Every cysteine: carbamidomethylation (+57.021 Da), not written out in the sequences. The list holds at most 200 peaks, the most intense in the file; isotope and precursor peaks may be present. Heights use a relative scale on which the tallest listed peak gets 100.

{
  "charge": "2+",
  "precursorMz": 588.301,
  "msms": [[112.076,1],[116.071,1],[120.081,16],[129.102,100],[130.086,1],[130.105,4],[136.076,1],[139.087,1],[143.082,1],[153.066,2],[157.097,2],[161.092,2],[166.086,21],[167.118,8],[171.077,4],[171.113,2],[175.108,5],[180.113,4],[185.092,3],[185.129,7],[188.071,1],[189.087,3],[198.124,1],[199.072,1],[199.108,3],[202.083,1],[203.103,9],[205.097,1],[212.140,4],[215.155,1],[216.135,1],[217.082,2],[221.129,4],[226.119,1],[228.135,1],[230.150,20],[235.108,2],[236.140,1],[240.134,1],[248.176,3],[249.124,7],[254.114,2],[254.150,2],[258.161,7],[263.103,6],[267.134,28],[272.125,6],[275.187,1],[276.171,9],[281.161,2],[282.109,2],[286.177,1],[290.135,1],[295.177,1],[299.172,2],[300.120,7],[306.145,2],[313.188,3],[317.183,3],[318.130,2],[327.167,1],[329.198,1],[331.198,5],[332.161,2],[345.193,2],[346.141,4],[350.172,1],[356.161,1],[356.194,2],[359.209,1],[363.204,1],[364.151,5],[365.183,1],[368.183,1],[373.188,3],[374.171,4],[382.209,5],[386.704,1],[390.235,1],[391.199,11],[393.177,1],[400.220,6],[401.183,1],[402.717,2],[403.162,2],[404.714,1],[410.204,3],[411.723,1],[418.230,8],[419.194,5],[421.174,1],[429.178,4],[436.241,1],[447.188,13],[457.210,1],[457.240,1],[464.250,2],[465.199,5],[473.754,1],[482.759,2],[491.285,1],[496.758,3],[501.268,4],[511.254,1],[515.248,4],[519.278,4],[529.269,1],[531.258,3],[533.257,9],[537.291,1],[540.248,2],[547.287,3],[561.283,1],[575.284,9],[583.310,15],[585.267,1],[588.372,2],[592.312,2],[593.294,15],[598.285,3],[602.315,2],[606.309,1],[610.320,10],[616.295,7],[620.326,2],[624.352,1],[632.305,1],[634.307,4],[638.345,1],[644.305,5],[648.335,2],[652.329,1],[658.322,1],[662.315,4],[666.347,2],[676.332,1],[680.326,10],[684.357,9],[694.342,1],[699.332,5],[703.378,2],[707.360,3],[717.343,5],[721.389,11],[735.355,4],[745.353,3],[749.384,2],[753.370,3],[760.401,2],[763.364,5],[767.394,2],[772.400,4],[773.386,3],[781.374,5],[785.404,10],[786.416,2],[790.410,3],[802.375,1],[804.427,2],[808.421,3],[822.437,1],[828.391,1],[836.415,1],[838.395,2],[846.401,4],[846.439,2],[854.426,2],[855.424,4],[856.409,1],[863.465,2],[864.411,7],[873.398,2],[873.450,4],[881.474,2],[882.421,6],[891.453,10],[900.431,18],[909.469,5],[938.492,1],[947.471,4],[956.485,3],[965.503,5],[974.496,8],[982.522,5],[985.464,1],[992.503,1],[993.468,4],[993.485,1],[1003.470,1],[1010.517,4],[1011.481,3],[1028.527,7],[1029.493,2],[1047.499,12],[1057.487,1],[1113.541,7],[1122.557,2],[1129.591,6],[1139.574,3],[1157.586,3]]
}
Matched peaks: 166.086 (y1+ +F) | 267.134 (y2+ +T) | 368.183 (y3+ +T) | 583.310 (y5+ +KS) | 684.357 (y6+ +T) | 785.404 (y7+ +T) | 900.431 (y8+ +D) | 1047.499 (y9+ +F) | 276.171 (b2+ +KF) | 391.199 (b3+ +D) | 593.294 (b5+ +TT) | 721.389 (b6+ +K) | 808.421 (b7+ +S) | 404.714 (b7++) | 909.469 (b8+ +T) | 1010.517 (b9+ +T) | 249.124 (y2-H2O+) | 350.172 (y3-H2O+) | 666.347 (y6-H2O+) | 767.394 (y7-H2O+) | 882.421 (y8-H2O+) | 1029.493 (y9-H2O+) | 515.248 (y9-H2O++) | 258.161 (b2-H2O+) | 373.188 (b3-H2O+) | 374.171 (b3-NH3+) | 575.284 (b5-H2O+) | 703.378 (b6-H2O+) | 790.410 (b7-H2O+) | 891.453 (b8-H2O+) | 992.503 (b9-H2O+) | 993.485 (b9-NH3+) | 496.758 (b9-H2O++) | 248.176 (a2+) | 363.204 (a3+) | 881.474 (a8+) | 982.522 (a9+) | 272.125 (int. STT-H2O) | 290.135 (int. STT) | 299.172 (int. TKS-H2O) | 300.120 (int. DTT-H2O) | 313.188 (int. TTK-H2O) | 317.183 (int. TKS) | 318.130 (int. DTT) | 331.198 (int. TTK) | 346.141 (int. FDT-H2O) | 364.151 (int. FDT) | 418.230 (int. TTKS) | 465.199 (int. FDTT) | 120.081 (immonium F)
Likeliest peptide: KFDTTKSTTF
Confidence: high
Modified residues: none
Calculated monoisotopic mass: 1174.5870 Da
Share of listed intensity explained: 38%
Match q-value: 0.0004
From protein: Aspartic protease 1 (asp-1, G5EEI4)
Residues: 116-125
Precursor neutral mass: 1174.587 Da
Specificity: one end was not made by the enzyme
Order not shown by the fragments: none

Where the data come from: In terms of species, the sample is from Caenorhabditis elegans. Experimental condition: strain: syp-4::ha(ie29); gfp::cosa-1(meIs8); genotype: HA-tagged SYP-4, GFP-tagged COSA-1; material: meiotic nuclei from germline; time: young adult (48 hours after L1); medium: peptone-enriched nematode growth medium with E. coli OP50; treatment: bait: anti-HA antibody (SYP-4::HA); extract: anti-HA immunoprecipitation, in-gel digestion. The enzyme used for digestion was chymotrypsin.